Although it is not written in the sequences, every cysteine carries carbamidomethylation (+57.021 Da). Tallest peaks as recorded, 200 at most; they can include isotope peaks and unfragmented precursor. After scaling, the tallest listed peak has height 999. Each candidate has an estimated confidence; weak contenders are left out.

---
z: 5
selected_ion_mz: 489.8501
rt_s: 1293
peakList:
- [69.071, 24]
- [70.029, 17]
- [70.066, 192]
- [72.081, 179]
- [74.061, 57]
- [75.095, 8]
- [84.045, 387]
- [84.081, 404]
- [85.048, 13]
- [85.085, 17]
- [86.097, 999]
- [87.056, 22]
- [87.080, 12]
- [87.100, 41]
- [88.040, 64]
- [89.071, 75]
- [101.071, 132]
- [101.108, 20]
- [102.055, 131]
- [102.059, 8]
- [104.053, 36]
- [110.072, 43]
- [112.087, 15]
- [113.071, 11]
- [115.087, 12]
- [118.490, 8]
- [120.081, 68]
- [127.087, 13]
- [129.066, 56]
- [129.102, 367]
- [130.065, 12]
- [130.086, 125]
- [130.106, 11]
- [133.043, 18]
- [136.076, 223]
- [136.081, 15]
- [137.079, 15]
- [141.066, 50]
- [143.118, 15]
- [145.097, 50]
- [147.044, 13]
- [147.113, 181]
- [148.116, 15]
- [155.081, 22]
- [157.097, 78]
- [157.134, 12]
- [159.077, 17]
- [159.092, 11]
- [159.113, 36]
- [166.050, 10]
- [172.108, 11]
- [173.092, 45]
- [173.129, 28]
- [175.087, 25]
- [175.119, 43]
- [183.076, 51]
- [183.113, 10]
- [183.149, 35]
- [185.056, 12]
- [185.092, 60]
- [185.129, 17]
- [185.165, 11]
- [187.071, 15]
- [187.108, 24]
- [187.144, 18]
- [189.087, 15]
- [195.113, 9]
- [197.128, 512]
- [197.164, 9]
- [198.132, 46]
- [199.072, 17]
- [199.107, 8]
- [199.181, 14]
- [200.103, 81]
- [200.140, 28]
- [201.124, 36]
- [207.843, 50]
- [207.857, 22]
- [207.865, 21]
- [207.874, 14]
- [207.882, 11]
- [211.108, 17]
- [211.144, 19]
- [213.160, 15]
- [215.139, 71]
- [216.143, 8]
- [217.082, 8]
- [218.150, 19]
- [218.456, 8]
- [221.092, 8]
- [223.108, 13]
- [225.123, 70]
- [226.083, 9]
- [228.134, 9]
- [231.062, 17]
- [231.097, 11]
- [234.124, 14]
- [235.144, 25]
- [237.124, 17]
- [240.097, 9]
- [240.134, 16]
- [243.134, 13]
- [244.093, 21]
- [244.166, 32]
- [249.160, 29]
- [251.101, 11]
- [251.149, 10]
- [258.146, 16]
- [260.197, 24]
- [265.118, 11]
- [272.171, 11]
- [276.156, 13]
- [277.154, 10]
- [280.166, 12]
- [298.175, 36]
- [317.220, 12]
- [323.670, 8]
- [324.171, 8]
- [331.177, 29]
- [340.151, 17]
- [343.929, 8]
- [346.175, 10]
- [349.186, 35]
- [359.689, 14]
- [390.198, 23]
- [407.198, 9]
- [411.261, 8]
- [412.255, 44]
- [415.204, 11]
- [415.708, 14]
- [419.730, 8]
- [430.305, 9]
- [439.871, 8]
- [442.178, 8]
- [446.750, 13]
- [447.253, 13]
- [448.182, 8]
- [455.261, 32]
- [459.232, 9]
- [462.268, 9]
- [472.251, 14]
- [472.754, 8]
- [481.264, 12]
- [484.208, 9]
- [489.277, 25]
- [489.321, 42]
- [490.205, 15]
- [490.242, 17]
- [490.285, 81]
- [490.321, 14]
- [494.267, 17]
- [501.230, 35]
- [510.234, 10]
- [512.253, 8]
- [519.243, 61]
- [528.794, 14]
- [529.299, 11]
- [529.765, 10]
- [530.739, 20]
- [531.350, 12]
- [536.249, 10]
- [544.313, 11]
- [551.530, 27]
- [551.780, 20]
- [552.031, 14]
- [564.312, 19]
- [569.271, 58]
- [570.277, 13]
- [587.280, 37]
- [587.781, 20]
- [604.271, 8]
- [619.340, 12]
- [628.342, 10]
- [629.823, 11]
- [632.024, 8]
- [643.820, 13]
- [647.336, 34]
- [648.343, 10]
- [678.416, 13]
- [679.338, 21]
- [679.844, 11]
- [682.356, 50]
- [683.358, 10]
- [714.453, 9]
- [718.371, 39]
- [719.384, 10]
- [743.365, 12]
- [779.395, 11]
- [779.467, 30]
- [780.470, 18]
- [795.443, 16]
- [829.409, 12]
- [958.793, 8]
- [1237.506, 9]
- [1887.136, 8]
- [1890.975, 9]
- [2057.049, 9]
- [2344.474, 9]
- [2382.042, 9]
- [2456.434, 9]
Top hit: ELDDTRASREEILAQAKENEK
Reliability: 0.90
Mods: none; Calculated monoisotopic mass: 2444.2143 Da; Precursor mass error: -0.1 ppm; Bond coverage: 9 of 20; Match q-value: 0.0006; Source protein: Myosin-9 (Myh9, Q8VDD5); Organism: Mus musculus
Matched peaks: 74.061 y1 2+, 84.045 imm E-H2O, 84.081 imm K-NH3, 85.048 imm E-H2O isotope, 85.085 imm K-NH3 isotope, 86.097 imm L/I, 87.056 imm N, 87.100 imm L/I isotope, 88.040 imm D, 101.071 imm Q, 101.108 imm K, 102.055 a1, 112.087 imm R-NH3, 129.102 y1-H2O, 130.086 y1-NH3, 130.106 y1-H2O isotope, 147.113 y1, 148.116 y1 isotope, 215.139 a2, 216.143 a2 isotope, 225.123 b2-H2O, 243.134 b2, 258.146 y2-H2O, 276.156 y2, 324.171 y5 2+, 340.151 b3-H2O, 359.689 y6 2+, 390.198 y3, 415.204 y7-NH3 2+, 459.232 y8 2+, 501.230 y4-H2O, 519.243 y4, 587.280 b10 2+, 587.781 b10 2+ isotope, 647.336 y5, 648.343 y5 isotope, 718.371 y6, 829.409 y7-NH3

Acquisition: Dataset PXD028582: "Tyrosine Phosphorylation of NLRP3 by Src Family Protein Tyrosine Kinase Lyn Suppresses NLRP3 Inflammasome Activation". In terms of species, the sample is from Mus musculus. The study asks how the NLRP3 inflammasome is regulated, focusing on tyrosine phosphorylation of NLRP3 by the Src family kinase Lyn after inflammasome stimulation. Mass spectrometry was used to map phosphorylation sites on NLRP3, identifying Tyr918. Only one run is deposited, apparently from ATP-stimulated material. Proteins were proteolysed with trypsin. Tandem mass spectra were obtained on Q Exactive HF.